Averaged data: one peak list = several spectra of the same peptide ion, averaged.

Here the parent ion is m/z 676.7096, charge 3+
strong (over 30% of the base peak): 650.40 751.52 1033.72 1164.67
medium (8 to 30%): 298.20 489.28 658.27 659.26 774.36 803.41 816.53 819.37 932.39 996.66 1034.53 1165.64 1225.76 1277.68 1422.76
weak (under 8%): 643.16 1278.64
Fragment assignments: 650.40 [y6], 751.52 [y7 +T], 1225.76 [y11], 803.41 [b7], 1033.72 [b9 +TE], 1164.67 [b10 +M], 1277.68 [b11 +I], 489.28 [y9-18(2+)], 816.53 [b15-18(2+)], 1034.53 [b9 iso1], 1165.64 [b10 iso1], 1278.64 [b11 iso1]
Matches:
#1 IQVEHPVTEMITGVDL(+6)IK (90%)
Modifications: a heavy SILAC label on L16; Share of listed intensity explained: 75%; Backbone bonds with an ion: 5 of 17; Species: Escherichia coli; Stretches of unproven order: I1-V7, T8-E9, G13-K18

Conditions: Sample origin: Escherichia coli. The method of fragmentation was HCD. The fragment scans are low resolution (about ±0.5 m/z).